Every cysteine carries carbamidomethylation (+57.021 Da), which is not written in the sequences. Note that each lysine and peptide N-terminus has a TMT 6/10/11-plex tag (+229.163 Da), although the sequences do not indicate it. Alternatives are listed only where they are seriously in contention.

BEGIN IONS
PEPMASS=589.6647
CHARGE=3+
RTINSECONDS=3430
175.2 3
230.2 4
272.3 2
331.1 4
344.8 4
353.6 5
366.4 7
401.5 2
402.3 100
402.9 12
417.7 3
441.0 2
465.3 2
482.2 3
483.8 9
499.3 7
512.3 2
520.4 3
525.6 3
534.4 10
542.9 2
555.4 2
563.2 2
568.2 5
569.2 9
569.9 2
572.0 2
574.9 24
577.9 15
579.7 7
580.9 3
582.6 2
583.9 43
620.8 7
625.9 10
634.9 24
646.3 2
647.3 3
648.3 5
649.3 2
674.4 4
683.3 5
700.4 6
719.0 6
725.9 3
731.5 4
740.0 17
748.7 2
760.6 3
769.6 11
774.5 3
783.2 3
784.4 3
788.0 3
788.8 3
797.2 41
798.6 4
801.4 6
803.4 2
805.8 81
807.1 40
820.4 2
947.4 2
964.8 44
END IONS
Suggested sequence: TKDYTNSPLNR, probability 0.98
Mods: only the fixed ones | Elemental formula: C71[13C]8H129N19[15N]2O24 | Mass error: -0.3 ppm | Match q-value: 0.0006 | Species: Paratrimastix pyriformis | Observed mass: 1765.972 Da | Order taken from the database: D3-Y4, N6-S7
Fragment matches: 175.2 y1, 331.1 b1, 344.8 b2++, 402.3 y3, 482.2 y4-NH3, 483.8 b4++, 499.3 y4, 534.4 b5++, 583.9 parent-H2O+++, 625.9 b7-H2O++, 634.9 b7++, 700.4 y6, 719.0 y10++, 740.0 b9++, 797.2 b10++, 801.4 y7

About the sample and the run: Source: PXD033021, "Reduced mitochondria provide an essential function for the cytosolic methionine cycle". Sample source (organism): Paratrimastix pyriformis. The sample: material: cells; tmt channels: differential centrifugation subcellular fractions (LOPIT). Digestion protease: trypsin. Run on Orbitrap Fusion, fragmented with CID. Fragment m/z values are accurate only to about 0.5.